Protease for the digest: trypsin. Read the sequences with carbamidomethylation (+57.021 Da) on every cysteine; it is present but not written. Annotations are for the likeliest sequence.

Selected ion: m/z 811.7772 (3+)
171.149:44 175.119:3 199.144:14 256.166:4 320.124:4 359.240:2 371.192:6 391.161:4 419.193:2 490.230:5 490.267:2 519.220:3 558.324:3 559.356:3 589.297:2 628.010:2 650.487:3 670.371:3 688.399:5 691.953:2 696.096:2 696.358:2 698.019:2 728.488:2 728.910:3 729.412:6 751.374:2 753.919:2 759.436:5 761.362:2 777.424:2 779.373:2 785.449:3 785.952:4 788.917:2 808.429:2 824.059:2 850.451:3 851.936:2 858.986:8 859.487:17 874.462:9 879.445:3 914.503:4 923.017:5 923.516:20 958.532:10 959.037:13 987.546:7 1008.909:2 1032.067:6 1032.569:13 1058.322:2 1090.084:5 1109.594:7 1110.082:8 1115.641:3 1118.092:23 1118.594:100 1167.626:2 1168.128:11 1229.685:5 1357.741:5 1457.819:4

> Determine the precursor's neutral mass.
With 1.00728 as the proton mass, (m/z − 1.00728) × 3 = 2432.310 Da.

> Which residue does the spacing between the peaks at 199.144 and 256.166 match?
Peak-to-peak difference 57.022; matches glycine (G), residue mass 57.021.

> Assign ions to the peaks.
175.119 = y(1) +R | 359.240 = y(3) +LA | 559.356 = y(5) +TV | 688.399 = y(6) +E | 759.436 = y(7) +A | 874.462 = y(8) +D | 987.546 = y(9) +L | 1115.641 = y(10) +K | 558.324 = y(10)++ | 1229.685 = y(11) +N | 1357.741 = y(12) +Q | 728.910 = y(13)++ +V | 785.449 = y(14)++ +L | 858.986 = y(15)++ +F | 923.017 = y(16)++ +Q | 958.532 = y(17)++ +A | 1032.067 = y(18)++ +F | 1118.092 = y(20)++ +GD | 1167.626 = y(21)++ +V | 199.144 = b(2) +VV | 256.166 = b(3) +G | 371.192 = b(4) +D | 589.297 = b(6) +FA | 670.371 = y(12)-H2O++ | 914.503 = y(16)-NH3++ | 171.149 = a(2) | 320.124 = int GDF | 391.161 = int GDFA | 419.193 = int VGDF | 785.952 = y(14)++ isotope | 959.037 = y(17)++ isotope | 1032.569 = y(18)++ isotope

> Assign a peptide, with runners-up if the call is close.
VVGDFAQFLVQNKLDAETVLAR 99%

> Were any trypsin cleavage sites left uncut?
1 left uncut: after K13.